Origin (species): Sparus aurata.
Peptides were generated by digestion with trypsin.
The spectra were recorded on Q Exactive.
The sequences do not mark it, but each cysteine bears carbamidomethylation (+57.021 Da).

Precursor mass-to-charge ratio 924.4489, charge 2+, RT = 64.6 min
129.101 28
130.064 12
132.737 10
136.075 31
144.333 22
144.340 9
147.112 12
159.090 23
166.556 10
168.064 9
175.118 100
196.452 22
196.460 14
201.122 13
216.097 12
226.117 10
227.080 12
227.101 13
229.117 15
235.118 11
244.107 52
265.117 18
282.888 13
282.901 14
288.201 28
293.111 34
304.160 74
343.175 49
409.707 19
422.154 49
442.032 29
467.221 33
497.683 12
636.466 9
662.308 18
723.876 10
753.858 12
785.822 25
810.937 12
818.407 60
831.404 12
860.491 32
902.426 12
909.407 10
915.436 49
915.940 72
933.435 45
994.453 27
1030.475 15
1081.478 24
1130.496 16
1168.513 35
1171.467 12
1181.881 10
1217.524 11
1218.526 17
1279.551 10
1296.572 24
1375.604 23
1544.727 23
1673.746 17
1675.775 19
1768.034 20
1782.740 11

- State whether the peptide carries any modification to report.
  None to report.

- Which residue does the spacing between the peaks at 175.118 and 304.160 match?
  Spacing 129.042 -> glutamate (E), residue mass 129.043.

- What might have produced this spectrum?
  WGVISASVDDRTQEER
Confidence: 0.99

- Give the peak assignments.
  175.118 is y1 | 304.160 is y2 | 662.308 is y5 | 818.407 is y6 | 933.435 is y7 | 831.404 is y15^2+ | 244.107 is b2 | 343.175 is b3 | 1030.475 is b10 | 1544.727 is b14 | 1130.496 is y9-NH3 | 1217.524 is y10-NH3 | 1375.604 is y12-NH3 | 915.436 is precursor-H2O^2+ | 201.122 is internal IS | 159.090 is imm W | 915.940 is precursor-H2O^2+ M+1

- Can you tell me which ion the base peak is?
  What appears at m/z 175.118 is y1, namely the last residue (R), charge 1+.

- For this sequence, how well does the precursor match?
  Theoretical m/z = 924.4478, thus error = +1.2 ppm.

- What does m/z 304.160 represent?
  m/z 304.160 is y2: the last 2 residues (ER), charge 1+.